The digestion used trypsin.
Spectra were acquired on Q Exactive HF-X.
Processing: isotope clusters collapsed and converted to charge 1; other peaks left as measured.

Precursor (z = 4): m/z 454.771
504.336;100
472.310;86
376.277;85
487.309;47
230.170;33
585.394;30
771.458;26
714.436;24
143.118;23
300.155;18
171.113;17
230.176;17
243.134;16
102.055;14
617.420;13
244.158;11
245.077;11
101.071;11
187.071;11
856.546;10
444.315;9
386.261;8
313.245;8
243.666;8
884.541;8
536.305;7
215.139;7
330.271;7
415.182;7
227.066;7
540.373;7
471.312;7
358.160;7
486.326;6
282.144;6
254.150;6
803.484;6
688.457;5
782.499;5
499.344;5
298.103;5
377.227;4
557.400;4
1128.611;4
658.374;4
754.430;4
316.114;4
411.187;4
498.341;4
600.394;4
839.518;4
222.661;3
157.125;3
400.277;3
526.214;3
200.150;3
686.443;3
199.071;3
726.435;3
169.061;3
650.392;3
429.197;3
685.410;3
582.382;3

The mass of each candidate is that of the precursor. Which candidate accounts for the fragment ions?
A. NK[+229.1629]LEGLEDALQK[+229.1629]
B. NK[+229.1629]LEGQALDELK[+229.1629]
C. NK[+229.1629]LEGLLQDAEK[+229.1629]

A, NK[+229.1629]LEGLEDALQK[+229.1629]. Tally of matched b and y ions: 11 for A, 5 for B and 6 for C.

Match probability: 99%
Explained peaks: imm Q 101.071; imm E 102.055; internal GL-CO 143.118; internal EG-H2O 169.061; internal GL 171.113; internal EG 187.071; internal LE-CO 215.139; internal ED-H2O 227.066; whole tag 230.170; internal LE 243.134; y2-NH3++ 244.158; internal ED 245.077; internal LEG-H2O 282.144; internal EDA-H2O 298.103; internal LEG 300.155; internal EDA 316.114; internal LED 358.160; y1 376.277; b5-H2O++ 377.227; internal GLED 415.182; internal EGLE 429.197; a2 444.315; b2 472.310; y2-H2O 486.326; y2-NH3 487.309; y2 504.336; a3 557.400; b3 585.394; y3-NH3 600.394; y3 617.420; a4 686.443; y4 688.457; b4 714.436; b5-NH3 754.430; b5 771.458; y5 803.484; a6 856.546; b6 884.541; b8 1128.611